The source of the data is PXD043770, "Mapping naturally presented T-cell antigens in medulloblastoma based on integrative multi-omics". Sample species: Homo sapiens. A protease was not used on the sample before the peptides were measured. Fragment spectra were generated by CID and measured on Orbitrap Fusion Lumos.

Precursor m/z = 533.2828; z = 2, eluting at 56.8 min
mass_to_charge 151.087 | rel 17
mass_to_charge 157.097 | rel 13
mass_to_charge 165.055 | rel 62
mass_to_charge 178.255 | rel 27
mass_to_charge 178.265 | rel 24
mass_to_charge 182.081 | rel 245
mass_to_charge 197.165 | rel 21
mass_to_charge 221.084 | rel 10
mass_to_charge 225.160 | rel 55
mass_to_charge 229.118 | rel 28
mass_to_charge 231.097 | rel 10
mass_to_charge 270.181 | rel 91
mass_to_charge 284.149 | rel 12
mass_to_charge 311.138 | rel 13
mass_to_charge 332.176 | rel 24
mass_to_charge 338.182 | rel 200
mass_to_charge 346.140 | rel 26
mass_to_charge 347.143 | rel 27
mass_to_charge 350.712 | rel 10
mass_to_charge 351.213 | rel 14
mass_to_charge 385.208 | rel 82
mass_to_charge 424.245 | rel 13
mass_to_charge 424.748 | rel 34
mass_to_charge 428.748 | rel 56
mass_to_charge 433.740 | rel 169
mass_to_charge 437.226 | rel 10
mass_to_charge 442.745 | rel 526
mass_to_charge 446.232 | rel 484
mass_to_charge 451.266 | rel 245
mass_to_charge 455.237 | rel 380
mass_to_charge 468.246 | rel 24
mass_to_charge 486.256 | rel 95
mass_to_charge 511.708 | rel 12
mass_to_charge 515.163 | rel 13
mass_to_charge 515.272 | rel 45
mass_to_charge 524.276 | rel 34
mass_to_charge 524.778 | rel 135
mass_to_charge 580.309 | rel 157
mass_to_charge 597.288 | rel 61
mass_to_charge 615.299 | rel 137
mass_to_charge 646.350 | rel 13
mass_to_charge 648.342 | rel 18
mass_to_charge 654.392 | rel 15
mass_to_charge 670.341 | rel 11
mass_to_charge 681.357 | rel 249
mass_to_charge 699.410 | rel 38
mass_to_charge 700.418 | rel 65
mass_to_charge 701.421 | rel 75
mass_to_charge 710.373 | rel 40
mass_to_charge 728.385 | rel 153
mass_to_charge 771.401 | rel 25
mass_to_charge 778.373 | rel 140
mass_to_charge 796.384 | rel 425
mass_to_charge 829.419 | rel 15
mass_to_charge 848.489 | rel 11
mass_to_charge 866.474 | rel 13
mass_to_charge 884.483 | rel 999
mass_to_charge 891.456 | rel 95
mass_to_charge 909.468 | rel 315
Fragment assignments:
* 157.10 = b2
* 182.08 = y1
* 229.12 = LD internal
* 231.10 = TE internal
* 270.18 = b3
* 332.18 = y5-H2O(2+)
* 338.18 = y2
* 385.21 = b4
* 433.74 = b8-H2O(2+)
* 442.75 = b8(2+)
* 446.23 = y7-H2O(2+)
* 451.27 = y3
* 455.24 = y7(2+)
* 468.25 = b5-H2O
* 486.26 = b5
* 524.28 = precursor-H2O(2+)
* 580.31 = y4
* 597.29 = b6-H2O
* 615.30 = b6
* 681.36 = y5
* 710.37 = b7-H2O
* 728.39 = b7
* 778.37 = y6-H2O
* 796.38 = y6
* 866.47 = b8-H2O
* 884.48 = b8
* 891.46 = y7-H2O
* 909.47 = y7
Sequence: GVLDTELRY
How sure: very strong
Elemental formula: C47H76N12O16
Theoretical neutral mass: 1064.5502 Da
Mass error: +0.8 ppm
Bond coverage: 7 of 8
Source protein: Protein SON (SON, P18583)
Protein's organism: Homo sapiens
Stretches of unproven order: G1-V2